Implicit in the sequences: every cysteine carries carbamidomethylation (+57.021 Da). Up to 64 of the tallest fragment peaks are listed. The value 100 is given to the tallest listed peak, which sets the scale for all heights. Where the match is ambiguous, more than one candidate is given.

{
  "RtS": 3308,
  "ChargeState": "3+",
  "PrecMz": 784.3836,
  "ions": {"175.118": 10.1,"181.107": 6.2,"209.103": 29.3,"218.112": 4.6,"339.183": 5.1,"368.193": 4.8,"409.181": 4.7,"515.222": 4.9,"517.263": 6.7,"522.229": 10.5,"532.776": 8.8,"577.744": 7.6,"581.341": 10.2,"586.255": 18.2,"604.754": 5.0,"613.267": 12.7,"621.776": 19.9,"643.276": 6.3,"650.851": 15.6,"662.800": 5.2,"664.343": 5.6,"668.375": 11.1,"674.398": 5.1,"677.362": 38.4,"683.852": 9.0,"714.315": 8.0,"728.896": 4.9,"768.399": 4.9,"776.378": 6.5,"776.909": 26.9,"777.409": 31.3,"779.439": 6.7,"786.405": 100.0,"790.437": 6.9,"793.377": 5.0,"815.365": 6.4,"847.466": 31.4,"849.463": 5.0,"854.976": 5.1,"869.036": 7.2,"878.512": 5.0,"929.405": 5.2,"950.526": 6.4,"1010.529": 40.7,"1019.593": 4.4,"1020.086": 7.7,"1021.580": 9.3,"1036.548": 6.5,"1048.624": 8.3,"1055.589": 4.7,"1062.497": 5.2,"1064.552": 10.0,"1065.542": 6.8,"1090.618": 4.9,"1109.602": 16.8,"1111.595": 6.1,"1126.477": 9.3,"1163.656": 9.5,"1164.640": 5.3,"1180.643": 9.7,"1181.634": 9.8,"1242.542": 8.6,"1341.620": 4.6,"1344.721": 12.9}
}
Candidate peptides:
#1 DRQDQATNNQAVYGLPELYR: 0.99
Mods: none
Share of listed intensity explained: 37%
Backbone bonds with an ion: 13 of 19
From protein: N-acetyl-gamma-glutamyl-phosphate reductase (argC, P54899)
Observed mass: 2350.129 Da
Residues whose order the peaks leave open: D1-D4, P16-Y19
What each peak is: 175.118 -> y1, 339.183 -> y5++, 515.222 -> b4, 522.229 -> b9++, 577.744 -> b10-NH3++, 586.255 -> b10++, 613.267 -> b11-NH3++, 621.776 -> b11++, 643.276 -> b5, 662.800 -> b12-NH3++, 677.362 -> y5, 714.315 -> b6, 790.437 -> y6, 815.365 -> b7, 847.466 -> y7, 929.405 -> b8, 1010.529 -> y8, 1109.602 -> y9, 1180.643 -> y10, 1242.542 -> b11, 1341.620 -> b12

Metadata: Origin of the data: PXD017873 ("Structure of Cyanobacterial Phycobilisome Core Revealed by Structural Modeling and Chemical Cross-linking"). This sample is of Synechocystis sp. PCC 6803 substr. GT-S origin. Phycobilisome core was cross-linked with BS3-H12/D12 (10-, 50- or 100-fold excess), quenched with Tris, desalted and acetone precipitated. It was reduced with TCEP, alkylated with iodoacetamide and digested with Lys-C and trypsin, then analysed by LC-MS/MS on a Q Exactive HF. Sample conditions: treatment: BS3 chemical cross-linking. Enzymatic digestion was performed using trypsin. Acquisition instrument: Q Exactive HF.